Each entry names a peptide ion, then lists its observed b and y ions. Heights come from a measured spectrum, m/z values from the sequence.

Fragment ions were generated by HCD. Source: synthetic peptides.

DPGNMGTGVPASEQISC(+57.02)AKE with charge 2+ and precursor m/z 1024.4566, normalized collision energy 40
384.151 ... 100 b4+
213.087 ... 69 b2+
594.255 ... 68 y5+
270.108 ... 67 b3+
276.155 ... 67 y2+
1219.562 ... 39 y11+
507.223 ... 36 y4+
515.192 ... 31 b5+
347.193 ... 27 y3+
707.339 ... 27 y6+
730.282 ... 15 b8+
572.213 ... 13 b6+
829.351 ... 12 b9+
1051.472 ... 12 y9+
835.398 ... 11 y7+
964.440 ... 7 y8+
148.060 ... 5 y1+
673.261 ... 5 b7+
1122.510 ... 5 y10+

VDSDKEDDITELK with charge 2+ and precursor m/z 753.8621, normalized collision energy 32
260.197 ... 100 y2+
646.814 ... 78 y11++
962.468 ... 78 y8+
704.328 ... 76 y12++
147.113 ... 74 y1+
215.103 ... 58 b2+
833.425 ... 47 y7+
904.353 ... 36 b8+
490.287 ... 34 y4+
545.785 ... 30 y9++
1090.563 ... 27 y9+
1017.437 ... 25 b9+
718.398 ... 21 y6+
1247.527 ... 21 b11+
674.299 ... 20 b6+
389.239 ... 16 y3+
789.326 ... 14 b7+
417.162 ... 13 b4+
1292.622 ... 13 y11+
1118.485 ... 11 b10+
545.257 ... 6 b5+
559.746 ... 6 b10++
1360.611 ... 6 b12+
302.135 ... 5 b3+
1205.590 ... 5 y10+
1407.649 ... 4 y12+

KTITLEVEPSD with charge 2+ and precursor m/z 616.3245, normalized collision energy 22
914.519 ... 100 b8+
318.130 ... 94 y3+
785.477 ... 21 b7+
447.172 ... 11 y4+
557.366 ... 11 b5+
675.283 ... 7 y6+
686.408 ... 7 b6+
549.806 ... 6 b10++
221.077 ... 4 y2+
343.234 ... 4 b3+
506.290 ... 4 b9++
1098.604 ... 3 b10+
134.045 ... 2 y1+
444.282 ... 2 b4+
457.763 ... 2 b8++
546.241 ... 2 y5+
788.367 ... 2 y7+
889.415 ... 2 y8+

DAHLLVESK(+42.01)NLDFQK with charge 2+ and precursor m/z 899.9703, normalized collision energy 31
324.130 ... 100 b3+
437.214 ... 68 b4+
550.298 ... 44 b5+
1362.726 ... 38 y11+
1249.642 ... 35 y10+
1150.574 ... 32 y9+
649.367 ... 20 b6+
1021.531 ... 19 y8+
422.240 ... 18 y3+
537.267 ... 14 y4+
1475.810 ... 14 y12+
806.938 ... 13 y13++
764.394 ... 12 y6+
650.351 ... 10 y5+
778.409 ... 10 b7+
1377.701 ... 7 b12+
934.499 ... 6 y7+
147.113 ... 5 y1+
275.171 ... 5 y2+
1149.590 ... 5 b10+
1035.547 ... 3 b9+
1262.674 ... 3 b11+
865.441 ... 2 b8+
1524.769 ... 1 b13+

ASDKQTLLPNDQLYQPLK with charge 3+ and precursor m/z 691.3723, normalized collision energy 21
608.322 ... 100 y10++
857.473 ... 51 b8+
744.389 ... 22 b7+
1215.637 ... 16 y10+
357.250 ... 13 y3+
648.372 ... 13 y5+
664.864 ... 13 y11++
429.240 ... 7 b8++
656.331 ... 7 b12++
712.873 ... 7 b13++
761.456 ... 7 y6+
147.113 ... 4 y1+
372.698 ... 4 b7++
485.308 ... 4 y4+
1004.541 ... 4 y8+
1118.584 ... 4 y9+
592.301 ... 2 b11++
631.305 ... 2 b6+
889.514 ... 2 y7+

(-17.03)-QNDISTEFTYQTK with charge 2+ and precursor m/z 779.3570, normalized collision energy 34
341.109 ... 100 b3+
1104.521 ... 59 y9+
248.160 ... 44 y2+
787.398 ... 43 y6+
454.193 ... 39 b4+
539.282 ... 37 y4+
640.330 ... 36 y5+
226.082 ... 31 b2+
376.219 ... 29 y3+
147.113 ... 27 y1+
1017.489 ... 24 y8+
916.441 ... 21 y7+
541.225 ... 19 b5+

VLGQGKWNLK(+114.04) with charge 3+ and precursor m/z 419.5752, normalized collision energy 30
261.156 ... 100 y1+
213.160 ... 55 b2+
802.457 ... 51 y5+
494.272 ... 46 y7++
859.478 ... 44 y6+
374.240 ... 38 y2+
488.283 ... 10 y3+
674.362 ... 10 y4+
401.732 ... 7 y5++
987.537 ... 7 y7+
270.181 ... 5 b3+
1044.558 ... 5 y8+
883.478 ... 3 b8+
398.240 ... 2 b4+
455.261 ... 2 b5+
579.325 ... 2 y9++
769.436 ... 2 b7+

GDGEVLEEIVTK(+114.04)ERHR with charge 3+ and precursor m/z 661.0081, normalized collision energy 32
762.418 ... 100 y11++
811.952 ... 61 y12++
705.876 ... 52 y10++
904.984 ... 18 y14++
641.355 ... 17 y9++
359.120 ... 8 b4+
576.833 ... 8 y8++
175.119 ... 7 y1+
876.474 ... 7 y13++
173.056 ... 6 b2+
230.077 ... 6 b3+
520.291 ... 4 y7++
312.178 ... 3 y2+
458.188 ... 3 b5+
470.757 ... 3 y6++
468.279 ... 2 y3+
597.322 ... 1 y4+

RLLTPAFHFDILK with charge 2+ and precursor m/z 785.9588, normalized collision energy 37
599.822 ... 100 b10++
799.482 ... 45 b7+
468.774 ... 25 b8++
652.414 ... 13 b6+
1198.637 ... 9 b10+
147.113 ... 8 y1+
260.197 ... 8 y2+
542.309 ... 8 b9++
484.324 ... 6 b4+
936.541 ... 6 b8+
656.364 ... 5 b11++
488.308 ... 4 y4+
635.376 ... 4 y5+
373.281 ... 3 y3+
383.277 ... 2 b3+
460.255 ... 2 y7++
919.504 ... 1 y7+

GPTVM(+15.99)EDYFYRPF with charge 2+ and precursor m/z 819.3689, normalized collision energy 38
256.129 ... 100 b3+
155.081 ... 73 b2+
892.435 ... 72 y6+
263.139 ... 49 y2+
1136.505 ... 38 y8+
1007.462 ... 33 y7+
582.303 ... 28 y4+
729.372 ... 28 y5+
419.240 ... 25 y3+
166.086 ... 19 y1+
1283.540 ... 12 y9+
355.198 ... 7 b4+
1382.609 ... 3 y10+
1483.656 ... 2 y11+
502.233 ... 1 b5+

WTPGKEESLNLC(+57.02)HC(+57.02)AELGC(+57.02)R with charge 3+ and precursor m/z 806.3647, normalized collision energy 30
1065.480 ... 100 y18++
705.335 ... 35 y6+
865.365 ... 35 y7+
288.134 ... 32 b2+
924.395 ... 30 y15++
1002.424 ... 24 y8+
501.716 ... 19 y8++
795.353 ... 19 y13++
1016.953 ... 19 y17++
505.255 ... 16 y4+
634.298 ... 14 y5+
695.295 ... 14 y11++
859.874 ... 14 y14++
1162.455 ... 14 y9+
175.119 ... 11 y1+
392.171 ... 11 y3+
581.731 ... 11 y9++
988.443 ... 8 y16++
1275.539 ... 5 y10+

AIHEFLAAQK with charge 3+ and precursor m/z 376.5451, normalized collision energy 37
322.187 ... 100 b3+
451.230 ... 77 b4+
417.246 ... 54 y4+
346.208 ... 41 y3+
147.113 ... 36 y1+
275.171 ... 21 y2+
598.298 ... 19 b5+
185.128 ... 8 b2+
530.330 ... 3 y5+
711.382 ... 2 b6+
209.126 ... 1 y4++

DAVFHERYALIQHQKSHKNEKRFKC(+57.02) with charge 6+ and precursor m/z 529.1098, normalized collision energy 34
179.048 ... 100 y1+
187.071 ... 83 b2+
369.708 ... 36 y5++
576.302 ... 34 y13+++
722.373 ... 31 b12++
667.343 ... 29 y10++
555.298 ... 26 y8++
491.250 ... 24 y7++
286.140 ... 23 b3+
731.391 ... 21 y11++
601.801 ... 13 b10++
445.231 ... 12 y10+++
981.493 ... 12 y7+
623.827 ... 11 y9++
863.950 ... 11 y13++
795.420 ... 9 y12++
612.988 ... 8 b15+++
656.683 ... 8 y15+++
610.313 ... 7 y4+
738.408 ... 7 y5+
867.451 ... 7 y6+
307.143 ... 6 y2+
434.229 ... 6 y6++
658.343 ... 6 b11++
487.930 ... 5 y11+++
530.616 ... 5 y12+++
570.290 ... 5 b14+++
370.534 ... 4 y8+++
416.221 ... 4 y9+++
454.212 ... 4 y3+
694.378 ... 4 y16+++
618.988 ... 3 y14+++
927.979 ... 3 y14++
439.231 ... 2 b11+++
772.411 ... 2 y18+++
984.521 ... 2 y15++
1202.595 ... 2 b10+
428.209 ... 1 b7++